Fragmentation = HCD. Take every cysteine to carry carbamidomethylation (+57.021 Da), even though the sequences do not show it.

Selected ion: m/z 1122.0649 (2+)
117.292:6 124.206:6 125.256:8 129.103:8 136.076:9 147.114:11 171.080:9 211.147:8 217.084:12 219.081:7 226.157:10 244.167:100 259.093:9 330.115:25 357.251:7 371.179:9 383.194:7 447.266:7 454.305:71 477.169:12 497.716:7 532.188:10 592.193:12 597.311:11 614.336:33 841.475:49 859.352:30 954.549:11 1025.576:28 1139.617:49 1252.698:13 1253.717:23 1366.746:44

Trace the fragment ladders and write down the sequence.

Precursor neutral mass is 2242.115 Da (m/z 1122.0649, charge state 2+).

y ions in order from the C-terminus, measured from water plus a proton (19.018):
y1 147.114: +128.096 = K
y2 244.167: +97.053 = P
y3 357.251: +113.084 = L/I
y4 454.305: +97.054 = P
y5 614.336: +160.031 = C(+57.02)
y7 841.475: +227.139 = a mass that would fit A + R, or L/I + N, or Q + V
y8 954.549: +113.074 = L/I
y9 1025.576: +71.027 = A
y10 1139.617: +114.041 = N
y11 1252.698: +113.081 = L/I
y12 1366.746: +114.048 = N
Between the last y ion and the whole peptide (MH+): 876.38 = an unassigned stretch

Beginning at a proton (1.007), read the b ions from the N-terminus:
b2 219.081: +218.074 = a mass that would fit A + M(+15.99), or M + S
b4 477.169: +258.088 = maybe E + E
b5 592.193: +115.024 = D

Given the precursor mass, the b ion at 592.193 and the y ion at 1366.746 break bonds that are 285.19 apart: an unassigned stretch

From these steps alone: {218.074}{258.088}D{285.19}NLNAL{227.139}CPLPK. Any L could be I.

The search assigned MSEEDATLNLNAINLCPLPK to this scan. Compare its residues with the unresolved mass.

MS weighs 218.073, for the gap of 218.074.
EE weighs 258.085, for the gap of 258.088.
ATL weighs 285.169, for the gap of 285.19.
NL weighs 227.127, for the gap of 227.139.
Calculated mass 2242.097 Da; observed 2242.115 Da.

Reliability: 99%
Peak labels:
y1-18: 129.10
y1: 147.11
int. PL: 211.15
int. SE: 217.08
b2: 219.08
y2-18: 226.16
y2: 244.17
int. EE: 259.09
b3-18: 330.12
y3: 357.25
int. LCP: 371.18
y4: 454.31
b4: 477.17
b5: 592.19
y5-17: 597.31
y5: 614.34
y7: 841.48
b8-18: 859.35
y8: 954.55
y9: 1025.58
y10: 1139.62
y11: 1252.70
y12: 1366.75